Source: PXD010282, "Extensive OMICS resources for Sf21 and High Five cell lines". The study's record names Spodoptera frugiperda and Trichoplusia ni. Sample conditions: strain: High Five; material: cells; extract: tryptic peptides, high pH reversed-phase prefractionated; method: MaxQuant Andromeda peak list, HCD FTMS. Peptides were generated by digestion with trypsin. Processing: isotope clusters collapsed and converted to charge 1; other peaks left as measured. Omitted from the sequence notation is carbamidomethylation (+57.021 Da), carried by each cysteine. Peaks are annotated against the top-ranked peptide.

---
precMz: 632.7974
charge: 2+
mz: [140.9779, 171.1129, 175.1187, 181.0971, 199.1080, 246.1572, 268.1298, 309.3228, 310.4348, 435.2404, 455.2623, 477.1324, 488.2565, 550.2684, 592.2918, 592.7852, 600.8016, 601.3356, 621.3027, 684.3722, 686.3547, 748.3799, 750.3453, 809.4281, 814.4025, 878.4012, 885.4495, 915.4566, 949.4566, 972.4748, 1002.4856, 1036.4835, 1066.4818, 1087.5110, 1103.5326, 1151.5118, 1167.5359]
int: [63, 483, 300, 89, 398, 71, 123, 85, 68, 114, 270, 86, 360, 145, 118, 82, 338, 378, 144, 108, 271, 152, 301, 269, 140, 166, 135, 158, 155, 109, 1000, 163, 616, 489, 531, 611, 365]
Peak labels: 175.12 = y1 +R, 435.24 = y3 +LM[Oxidation], 550.27 = y4 +D, 621.30 = y5 +A, 750.35 = y6 +E, 878.40 = y7 +Q, 1066.48 = y9 +ST, 1167.54 = y10 +T, 199.11 = b2 +PT, 814.40 = y7-CH4SO, 915.46 = y8-CH4SO, 1002.49 = y9-CH4SO, 1103.53 = y10-CH4SO, 181.10 = b2-H2O, 268.13 = b3-H2O, 171.11 = a2
Best candidate: PTSTQEADLM[Oxidation]R (almost certain)
Chemical formula: C50H85N15O21S
Theoretical neutral mass: 1263.5765 Da
Matched intensity: 54%
Bond coverage: 8 of 10
Species: Trichoplusia ni